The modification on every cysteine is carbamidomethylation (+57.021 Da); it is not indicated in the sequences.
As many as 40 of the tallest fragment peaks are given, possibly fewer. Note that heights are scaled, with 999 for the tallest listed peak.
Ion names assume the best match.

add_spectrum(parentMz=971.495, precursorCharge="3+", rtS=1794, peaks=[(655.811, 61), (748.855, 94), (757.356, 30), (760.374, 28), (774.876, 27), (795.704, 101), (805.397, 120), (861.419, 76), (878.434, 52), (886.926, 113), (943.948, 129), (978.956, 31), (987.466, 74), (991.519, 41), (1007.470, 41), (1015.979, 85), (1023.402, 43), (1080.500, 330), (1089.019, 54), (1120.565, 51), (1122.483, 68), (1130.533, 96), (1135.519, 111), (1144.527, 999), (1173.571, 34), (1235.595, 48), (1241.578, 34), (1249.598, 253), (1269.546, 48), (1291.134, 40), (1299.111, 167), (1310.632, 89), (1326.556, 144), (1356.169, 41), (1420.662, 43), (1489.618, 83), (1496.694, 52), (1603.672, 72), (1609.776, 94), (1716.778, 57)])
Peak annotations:
- b21++, 1144.527
- b20++, 1080.500
- b23++, 1249.598
- b17++, 943.948
- b15++, 805.397
- b16++, 886.926
- b21-H2O++, 1135.519
- b14++, 748.855
- b15, 1609.776
- b13, 1310.632
- b19++, 1015.979
- b8, 861.419
- b18++, 987.466
- b13++, 655.811
- b14, 1496.694
- b19-NH3++, 1007.470
- b12, 1173.571
- b18-NH3++, 978.956
- b7, 760.374
Peptide matches:
#1 RGDVFANTPGSAHWIYNSGEQPLVIIA, 0.99
Modifications: none
Formula: C132H198N36O39
Theoretical neutral mass: 2911.4617 Da
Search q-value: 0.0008
Neutral mass: 2911.463 Da
Peptide ends: one end was not made by the enzyme
Order not fixed by the main ion series: R1-N7, P9-A12, P22-L23, V24-A27

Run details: The biological source of the sample is Arabidopsis thaliana. Conditions of this sample: material: rosette leaf, StrepTactin affinity eluate. Cleavage enzyme: trypsin. Analysis was carried out on Q Exactive.